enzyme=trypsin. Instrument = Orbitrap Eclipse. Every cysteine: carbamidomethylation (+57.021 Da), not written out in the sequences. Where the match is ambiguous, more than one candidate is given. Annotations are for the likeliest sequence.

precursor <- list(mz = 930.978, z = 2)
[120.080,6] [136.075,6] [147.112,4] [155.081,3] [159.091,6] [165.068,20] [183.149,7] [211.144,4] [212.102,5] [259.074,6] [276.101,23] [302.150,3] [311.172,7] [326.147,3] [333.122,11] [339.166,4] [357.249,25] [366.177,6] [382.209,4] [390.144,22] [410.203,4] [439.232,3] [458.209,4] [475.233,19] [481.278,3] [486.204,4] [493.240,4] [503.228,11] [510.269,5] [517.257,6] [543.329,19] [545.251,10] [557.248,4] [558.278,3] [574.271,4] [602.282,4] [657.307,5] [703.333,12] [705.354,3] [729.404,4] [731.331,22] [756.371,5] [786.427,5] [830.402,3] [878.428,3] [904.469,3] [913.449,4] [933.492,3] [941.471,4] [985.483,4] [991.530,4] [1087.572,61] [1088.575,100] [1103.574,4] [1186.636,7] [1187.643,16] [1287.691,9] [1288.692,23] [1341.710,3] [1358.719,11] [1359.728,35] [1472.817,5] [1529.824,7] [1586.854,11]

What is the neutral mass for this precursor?
Computed: 1859.941 Da. Method: (m/z − 1.00728) × 2.

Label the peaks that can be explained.
147.11  y1 +K
357.25  y3 +PI
543.33  y4 +W
729.40  y5 +W
786.43  y6 +G
933.49  y7 +F
1087.57  y9 +PG
1186.64  y10 +V
1287.69  y11 +T
1358.72  y12 +A
276.10  b2 +M(+15.99)Q
333.12  b3 +G
390.14  b4 +G
503.23  b5 +I
574.27  b6 +A
1341.71  y12-NH3
212.10  b2-CH4SO
259.07  b2-NH3
326.15  b4-CH4SO
439.23  b5-CH4SO
486.20  b5-NH3
510.27  b6-CH4SO
657.31  b7-H2O
756.37  b8-H2O
475.23  a5
302.15  internal-PGF
545.25  internal-PGFGW
731.33  internal-PGFGWW
120.08  F immonium
159.09  W immonium

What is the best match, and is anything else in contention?
M(+15.99)QGGIATVPGFGWWPIK - very high, 99%

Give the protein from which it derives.
Uncharacterized protein (KIW84_070706, A0A9D4ZUT4, Pisum sativum), residues 111 to 127.

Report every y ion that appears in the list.
y1, y3, y4, y5, y6, y7, y9, y10, y11 and y12.